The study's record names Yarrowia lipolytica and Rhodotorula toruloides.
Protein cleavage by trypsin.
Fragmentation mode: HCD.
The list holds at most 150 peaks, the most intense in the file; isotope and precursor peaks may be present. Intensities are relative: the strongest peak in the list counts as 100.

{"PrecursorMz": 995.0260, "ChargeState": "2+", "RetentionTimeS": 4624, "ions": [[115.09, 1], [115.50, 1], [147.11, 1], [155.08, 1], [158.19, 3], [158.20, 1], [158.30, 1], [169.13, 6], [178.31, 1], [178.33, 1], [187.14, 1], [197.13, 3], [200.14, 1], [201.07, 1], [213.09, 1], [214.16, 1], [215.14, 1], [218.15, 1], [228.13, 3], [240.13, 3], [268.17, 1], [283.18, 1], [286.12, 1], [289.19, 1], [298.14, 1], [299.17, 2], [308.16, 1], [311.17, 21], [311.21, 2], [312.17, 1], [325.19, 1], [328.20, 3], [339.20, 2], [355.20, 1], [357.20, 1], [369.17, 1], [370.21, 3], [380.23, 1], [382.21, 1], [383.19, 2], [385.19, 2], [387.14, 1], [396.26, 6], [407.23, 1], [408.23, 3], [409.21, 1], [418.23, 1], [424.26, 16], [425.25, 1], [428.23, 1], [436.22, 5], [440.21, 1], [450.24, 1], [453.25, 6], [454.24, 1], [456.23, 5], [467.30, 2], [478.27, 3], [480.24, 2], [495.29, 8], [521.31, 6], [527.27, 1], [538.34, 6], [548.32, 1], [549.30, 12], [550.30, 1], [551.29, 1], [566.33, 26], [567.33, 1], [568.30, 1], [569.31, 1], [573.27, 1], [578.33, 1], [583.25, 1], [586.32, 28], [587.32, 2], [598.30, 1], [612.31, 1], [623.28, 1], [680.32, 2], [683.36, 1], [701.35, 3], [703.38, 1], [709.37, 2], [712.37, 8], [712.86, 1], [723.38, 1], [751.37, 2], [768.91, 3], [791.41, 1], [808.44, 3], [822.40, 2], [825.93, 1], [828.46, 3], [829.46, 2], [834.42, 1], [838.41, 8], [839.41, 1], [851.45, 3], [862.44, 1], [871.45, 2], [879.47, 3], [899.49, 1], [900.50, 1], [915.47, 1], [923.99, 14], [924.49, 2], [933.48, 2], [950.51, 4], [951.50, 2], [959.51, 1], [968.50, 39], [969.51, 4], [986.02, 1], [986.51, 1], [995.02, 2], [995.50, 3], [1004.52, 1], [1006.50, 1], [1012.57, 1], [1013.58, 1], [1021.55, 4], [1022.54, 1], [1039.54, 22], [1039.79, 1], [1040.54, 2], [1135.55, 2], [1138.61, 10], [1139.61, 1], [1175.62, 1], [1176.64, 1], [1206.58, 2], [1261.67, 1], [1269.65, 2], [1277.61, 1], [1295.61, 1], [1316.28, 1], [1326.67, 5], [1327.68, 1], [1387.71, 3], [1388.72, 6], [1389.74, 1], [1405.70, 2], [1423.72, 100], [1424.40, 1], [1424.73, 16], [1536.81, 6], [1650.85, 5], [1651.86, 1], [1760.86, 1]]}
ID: AAPVNLPGMVAPGLDPAEAAK
Probability: 0.99
Formula: C88H145N23O27S
Theoretical neutral mass: 1988.0401 Da
Precursor error: -1.3 ppm
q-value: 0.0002
Measured neutral mass: 1988.037 Da
Order not shown by the fragments: P16-A17
Fragment ions: 1423.72 y15, 968.50 y10, 586.32 y6, 566.33 b6, 1039.54 y11, 311.17 int(PVN), 1424.73 y15 iso1, 424.26 int(PVNL), 923.99 y19²⁺, 549.30 b6-NH3, 1138.61 y12, 712.37 y15²⁺, 538.34 a6, 521.31 int(PVNLP), 453.25 b5, 169.13 int(PV-CO), 1536.81 y16, 456.23 int(PGMVA), 1326.67 y14, 1650.85 y17, 436.22 b5-NH3, 1021.55 b11, 950.51 b10, 969.51 y10 iso1, 701.35 y7, 197.13 int(PV), 768.91 y16²⁺, 851.45 b9, 240.13 b3, 228.13 int(NL), 1269.65 y13, 1040.54 y11 iso1, 339.20 b4, 924.49 y19²⁺ iso1, 1405.70 y15-H2O, 587.32 y6 iso1, 383.19 int(PGLD), 311.21 a4, 385.19 int(PGMV), 871.45 y9, 480.24 int(PGLDP), 933.48 b10-NH3, 951.50 b10 iso1, 1139.61 y12 iso1, 268.17 int(APV), 1004.52 b11-NH3, 986.02 precursor-H2O²⁺, 567.33 b6 iso1, 382.21 int(APVN), 286.12 int(PGM), 834.42 b9-NH3, 298.14 int(PAE), 548.32 b6-H2O, 289.19 y3, 418.23 y4, 915.47 y19-NH3²⁺, 440.21 int(PAEAA), 200.14 y2-H2O, 147.11 y1, 1176.64 b13 iso1, 568.30 y6-H2O, 218.15 y2, 578.33 int(PVNLPG), 959.51 y20²⁺, 115.09 a2, 1651.86 y17 iso1, 1327.68 y14 iso1, 325.19 int(NLP), 312.17 int(PVN) iso1, 1175.62 b13, 703.38 b8-NH3, 550.30 b6-NH3 iso1, 825.93 y17²⁺, 213.09 int(DP), 155.08 int(PG), 551.29 int(PGLDPA)